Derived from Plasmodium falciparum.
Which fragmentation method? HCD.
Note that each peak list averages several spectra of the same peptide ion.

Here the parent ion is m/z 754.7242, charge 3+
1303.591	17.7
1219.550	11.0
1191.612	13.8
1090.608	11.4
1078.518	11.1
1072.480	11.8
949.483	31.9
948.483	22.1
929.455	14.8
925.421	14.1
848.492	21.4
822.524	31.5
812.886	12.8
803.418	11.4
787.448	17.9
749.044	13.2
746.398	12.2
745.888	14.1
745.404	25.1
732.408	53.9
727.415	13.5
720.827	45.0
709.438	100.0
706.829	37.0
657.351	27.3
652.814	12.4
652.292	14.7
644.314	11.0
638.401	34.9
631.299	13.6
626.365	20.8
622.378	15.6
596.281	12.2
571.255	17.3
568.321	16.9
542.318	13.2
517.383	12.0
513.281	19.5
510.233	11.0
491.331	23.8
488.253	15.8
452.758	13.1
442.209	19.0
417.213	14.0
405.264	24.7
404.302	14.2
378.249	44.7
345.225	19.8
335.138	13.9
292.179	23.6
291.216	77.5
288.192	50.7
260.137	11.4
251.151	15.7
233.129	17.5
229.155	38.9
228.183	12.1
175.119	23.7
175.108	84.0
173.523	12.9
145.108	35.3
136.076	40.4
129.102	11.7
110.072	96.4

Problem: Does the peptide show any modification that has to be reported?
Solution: Yes. What should be reported: an iTRAQ 4-plex tag on the N-terminus, carbamidomethylation on C7 and an iTRAQ 4-plex tag on K17.

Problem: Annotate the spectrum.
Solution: 110.072 = imm H | 145.108 = tag ion | 291.216 = y1 | 292.179 = b1 | 378.249 = y2 | 405.264 = b2 | 491.331 = y3 | 542.318 = b3 | 638.401 = y4 | 652.292 = b10(2+) | 657.351 = b4 | 709.438 = y5 | 720.827 = b11(2+) | 749.044 = parent-NH3(3+) | 803.418 = y13(2+) | 812.886 = b13(2+) | 822.524 = y6 | 929.455 = y15(2+) | 1303.591 = b10

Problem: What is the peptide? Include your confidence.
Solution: (itraq4)-FIHDVSC(cam)GENHIAFLSK(itraq4)
Confidence: 99%